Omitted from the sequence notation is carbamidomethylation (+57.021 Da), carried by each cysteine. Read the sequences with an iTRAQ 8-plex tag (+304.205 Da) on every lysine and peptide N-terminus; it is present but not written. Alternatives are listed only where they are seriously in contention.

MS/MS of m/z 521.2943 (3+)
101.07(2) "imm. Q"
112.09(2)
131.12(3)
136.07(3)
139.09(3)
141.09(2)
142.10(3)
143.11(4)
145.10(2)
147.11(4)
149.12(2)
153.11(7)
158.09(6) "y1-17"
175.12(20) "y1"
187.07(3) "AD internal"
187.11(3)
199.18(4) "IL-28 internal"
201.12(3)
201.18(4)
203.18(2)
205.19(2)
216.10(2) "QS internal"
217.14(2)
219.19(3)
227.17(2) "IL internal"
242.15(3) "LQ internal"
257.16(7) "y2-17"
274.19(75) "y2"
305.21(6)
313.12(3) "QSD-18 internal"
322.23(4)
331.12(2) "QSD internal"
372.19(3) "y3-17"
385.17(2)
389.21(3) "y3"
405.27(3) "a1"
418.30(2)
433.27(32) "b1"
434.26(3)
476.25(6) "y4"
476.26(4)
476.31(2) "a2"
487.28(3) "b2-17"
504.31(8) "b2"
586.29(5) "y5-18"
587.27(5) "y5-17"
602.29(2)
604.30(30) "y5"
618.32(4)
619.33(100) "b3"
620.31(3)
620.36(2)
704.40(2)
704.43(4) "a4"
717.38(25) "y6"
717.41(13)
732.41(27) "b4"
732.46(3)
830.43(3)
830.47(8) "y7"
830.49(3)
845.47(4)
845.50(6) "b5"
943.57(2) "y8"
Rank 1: QADILLQSDVR
ID confidence: confident, 99%
Modified residues: only the fixed ones; Theoretical neutral mass: 1560.8778 Da; Precursor mass error: -10.7 ppm; Cleavages seen: 10 of 10; Protein: Plectin (PYGM, A0ABI7VTX6); Location: 803-813; Protein's organism: Felis catus; Measured neutral mass: 1560.861 Da

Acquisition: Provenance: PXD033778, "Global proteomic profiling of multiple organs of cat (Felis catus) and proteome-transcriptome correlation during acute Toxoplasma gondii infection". The sample was prepared from Felis catus. Experimental condition: time: 7 days post-infection. Protease for the digest: trypsin. Recorded on TripleTOF 5600.